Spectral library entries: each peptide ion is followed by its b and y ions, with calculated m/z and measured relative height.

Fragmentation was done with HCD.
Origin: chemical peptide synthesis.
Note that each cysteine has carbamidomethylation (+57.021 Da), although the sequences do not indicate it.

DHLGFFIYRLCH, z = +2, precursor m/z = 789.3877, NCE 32
156.0768 21 y1
253.0931 100 b2
316.1074 4 y2
366.1772 34 b3
423.1987 12 b4
429.1915 2 y3
570.2671 8 b5
585.2926 4 y4
663.3448 4 y10²⁺
711.8530 2 b11²⁺
717.3355 5 b6
731.8743 6 y11²⁺
748.3559 10 y5
830.4196 2 b7
861.4399 10 y6
1008.5084 17 y7
1149.5840 2 b9
1155.5768 9 y8
1212.5983 39 y9
1325.6824 17 y10

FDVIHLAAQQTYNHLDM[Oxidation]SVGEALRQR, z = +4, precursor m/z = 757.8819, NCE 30
175.1190 20 y1
263.1026 51 b2
310.1823 7 y8³⁺
322.2036 16 y5²⁺
362.1711 100 b3
464.7698 4 y8²⁺
475.2551 13 b4
509.9281 4 y13³⁺
547.9424 11 y14³⁺
562.2984 4 b10²⁺
581.8035 24 y10²⁺
602.2968 4 y15³⁺
612.3140 56 b5
612.8222 7 b11²⁺
639.3170 87 y11²⁺
694.3539 16 b12²⁺
695.8590 36 y12²⁺
721.3517 27 y18³⁺
725.3981 53 b6
745.0308 33 y19³⁺
764.3884 44 y13²⁺
768.7098 78 y20³⁺
796.4352 29 b7
806.4045 76 y21³⁺
821.4099 49 y14²⁺
852.0908 96 y22³⁺
867.4723 20 b8
889.7855 18 y23³⁺
902.9416 31 y15²⁺
953.4655 36 y16²⁺
995.5309 18 b9
1007.4780 7 b17²⁺
1017.4947 18 y17²⁺
1081.5240 7 y18²⁺
1117.0426 13 y19²⁺
1123.5895 11 b10
1152.5612 27 y20²⁺
1162.5997 4 y10
1209.1031 11 y21²⁺

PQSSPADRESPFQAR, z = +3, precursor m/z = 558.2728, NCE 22
226.1186 25 b2
637.3178 12 y11²⁺
724.3499 100 y13²⁺
788.3792 25 y14²⁺

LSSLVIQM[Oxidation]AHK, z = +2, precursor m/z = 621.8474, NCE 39
147.1128 22 y1
201.1234 100 b2
284.1717 100 y2
288.1554 66 b3
355.2088 32 y3
372.1971 7 y6²⁺
401.2395 12 b4
421.7313 7 y7²⁺
500.3079 7 b5
502.2442 34 y4
630.3028 41 y5
743.3868 98 y6
842.4553 59 y7
955.5394 10 y8
1042.5714 10 y9
1129.6034 7 y10

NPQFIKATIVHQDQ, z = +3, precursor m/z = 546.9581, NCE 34
147.0764 100 y1
212.1030 12 b2
262.1034 26 y2
340.1616 19 b3
370.1903 3 y6²⁺
390.1619 24 y3
487.2299 13 b4
520.2802 27 y9²⁺
527.2208 75 y4
576.8222 10 y10²⁺
600.3140 9 b5
626.2892 58 y5
650.3564 36 y11²⁺
689.3855 3 b12²⁺
714.3857 12 y12²⁺
739.3734 34 y6
762.9121 13 y13²⁺
799.4461 5 b7
840.4210 37 y7
911.4581 35 y8
1039.5531 18 y9
1152.6372 4 y10

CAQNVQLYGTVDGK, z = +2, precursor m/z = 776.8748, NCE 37
147.1128 17 y1
204.1343 97 y2
232.0750 74 b2
319.1612 82 y3
360.1336 89 b3
418.2296 40 y4
474.1765 26 b4
519.2773 29 y5
573.2449 27 b5
576.2988 100 y6
739.3621 99 y7
852.4462 52 y8
980.5048 34 y9
1079.5731 22 y10
1193.6161 15 y11

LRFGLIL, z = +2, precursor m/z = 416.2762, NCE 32
132.1019 38 y1
245.1860 6 y2
270.1924 4 b2
474.2823 16 b4
587.3664 100 b5
700.4504 30 b6

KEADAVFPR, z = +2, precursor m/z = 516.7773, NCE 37
175.1190 10 y1
258.1448 7 b2
272.1717 20 y2
329.1819 8 b3
419.2401 19 y3
444.2089 4 b4
515.2460 2 b5
518.3085 16 y4
589.3456 96 y5
614.3144 2 b6
704.3726 32 y6
761.3828 1 b7
775.4097 100 y7
904.4523 93 y8

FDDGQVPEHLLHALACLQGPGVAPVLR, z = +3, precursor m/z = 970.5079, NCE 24
175.1190 7 y1
263.1026 2 b2
288.2030 3 y2
378.1296 2 b3
404.7556 6 y8²⁺
433.2664 2 y9²⁺
484.3242 28 y4
497.2956 5 y10²⁺
553.8376 3 y11²⁺
555.3613 34 y5
563.2096 14 b5
633.8530 6 y12²⁺
654.4297 5 y6
662.2780 30 b6
669.3715 2 y13²⁺
694.8333 9 b12²⁺
711.4512 3 y7
725.9136 2 y14²⁺
730.3519 22 b13²⁺
786.8939 27 b14²⁺
808.5040 65 y8
822.4125 36 b15²⁺
829.9616 7 y16²⁺
865.5254 100 y9
902.4278 30 b16²⁺
943.0457 2 y18²⁺
958.9698 44 b17²⁺
993.5840 48 y10
1011.5751 6 y19²⁺
1022.9991 89 b18²⁺
1025.4323 2 b9
1051.5099 60 b19²⁺
1076.0964 1 y20²⁺
1106.6681 15 y11
1124.6228 97 y21²⁺
1128.5470 3 b21²⁺
1138.5164 2 b10
1174.1570 15 y22²⁺
1178.0812 20 b22²⁺
1213.5997 19 b23²⁺
1238.1863 1 y23²⁺
1251.6005 6 b11
1266.6987 17 y12
1311.6603 2 b25²⁺
1324.2104 1 y25²⁺
1337.7358 14 y13
1368.2023 5 b26²⁺
1388.6593 3 b12
1450.8198 5 y14
1459.6964 2 b13
1521.8571 3 y15
1572.7805 1 b14
1643.8176 2 b15
1658.9159 1 y16
1916.9324 1 b17

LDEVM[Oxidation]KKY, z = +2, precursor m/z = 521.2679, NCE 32
182.0812 56 y1
229.1183 100 b2
310.1761 36 y2
342.6911 13 y5²⁺
358.1609 51 b3
407.2124 42 y6²⁺
430.7310 11 b7²⁺
438.2711 31 y3
457.2293 9 b4
464.7259 87 y7²⁺
585.3065 42 y4
684.3749 44 y5
813.4175 60 y6
928.4445 95 y7

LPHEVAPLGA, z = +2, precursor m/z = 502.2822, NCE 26
147.0764 94 y2
211.1441 13 b2
260.1605 4 y3
324.1792 4 b6²⁺
348.2030 3 b3
357.2133 30 y4
372.7056 95 b7²⁺
428.2504 7 y5
429.2476 14 b8²⁺
457.7584 23 b9²⁺
477.2456 4 b4
576.3140 17 b5
647.3511 100 b6
744.4039 16 b7
857.4880 78 b8
914.5094 12 b9

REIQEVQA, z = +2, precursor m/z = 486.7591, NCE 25
218.1135 25 y2
264.1505 5 b4²⁺
317.1819 3 y3
328.6718 21 b5²⁺
378.2060 14 b6²⁺
399.2350 7 b3
442.2352 3 b7²⁺
527.2936 18 b4
656.3362 100 b5
755.4046 93 b6
883.4632 5 b7

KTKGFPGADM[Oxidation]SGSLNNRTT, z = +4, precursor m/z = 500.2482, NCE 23
120.0655 9 y1
303.1537 9 y5²⁺
350.5077 13 b10³⁺
359.6957 17 y6²⁺
377.2143 4 y3
379.5183 9 b11³⁺
398.5255 9 b12³⁺
403.2118 4 y7²⁺
427.5362 17 b13³⁺
451.7402 13 b9²⁺
491.2572 48 y4
525.2579 17 b10²⁺
562.3348 4 b5
568.7739 9 b11²⁺
593.2932 4 b17³⁺
597.2846 22 b12²⁺
605.3002 100 y5
626.9758 9 b18³⁺
640.8006 74 b13²⁺
697.3427 13 b14²⁺
718.3842 17 y6
805.4163 13 y7

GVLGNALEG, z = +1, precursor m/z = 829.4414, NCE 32
157.0972 16 b2
205.0819 14 y2
270.1812 34 b3
318.1660 20 y3
327.2027 18 b4
389.2031 7 y4
512.2827 100 b6
560.2675 5 y6
625.3668 18 b7
673.3515 11 y7
754.4094 7 b8